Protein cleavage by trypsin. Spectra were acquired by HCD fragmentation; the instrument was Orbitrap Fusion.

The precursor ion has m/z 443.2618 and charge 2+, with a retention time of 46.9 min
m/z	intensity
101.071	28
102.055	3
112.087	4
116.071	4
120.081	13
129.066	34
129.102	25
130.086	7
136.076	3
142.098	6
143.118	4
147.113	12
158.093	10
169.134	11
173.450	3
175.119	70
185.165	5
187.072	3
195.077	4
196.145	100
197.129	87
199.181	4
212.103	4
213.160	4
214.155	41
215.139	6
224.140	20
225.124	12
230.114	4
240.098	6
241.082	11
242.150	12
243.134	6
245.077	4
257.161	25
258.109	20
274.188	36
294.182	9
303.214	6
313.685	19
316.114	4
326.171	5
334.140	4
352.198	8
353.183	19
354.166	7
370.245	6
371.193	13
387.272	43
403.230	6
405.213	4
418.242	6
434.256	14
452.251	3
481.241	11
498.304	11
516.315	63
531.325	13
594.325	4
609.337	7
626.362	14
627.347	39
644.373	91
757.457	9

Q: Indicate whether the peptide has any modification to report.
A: No reportable modification.

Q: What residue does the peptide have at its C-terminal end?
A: Arginine (R)

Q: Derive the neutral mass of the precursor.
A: In daltons, 884.509, from (m/z − 1.00728) × 2.

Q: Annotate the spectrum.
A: 101.071: a1 | 102.055: imm E | 112.087: imm R-NH3 | 158.093: y1-NH3 | 175.119: y1 | 185.165: int IV-CO | 213.160: int IV | 214.155: a2 | 215.139: int EI-CO | 224.140: b2-H2O | 225.124: b2-NH3 | 230.114: int QE-CO | 240.098: int QE-H2O | 242.150: b2 | 243.134: int EI | 257.161: y2-NH3 | 258.109: int QE | 274.188: y2 | 313.685: y5-H2O^2 | 352.198: b3-H2O | 353.183: b3-NH3 | 370.245: y3-NH3 | 371.193: int IQE | 387.272: y3 | 434.256: p-H2O^2 | 481.241: b4-H2O | 498.304: y4-H2O | 516.315: y4 | 594.325: b5-H2O | 626.362: y5-H2O | 627.347: y5-NH3 | 644.373: y5 | 757.457: y6

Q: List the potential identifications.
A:
1. QIQEIVR (0.99)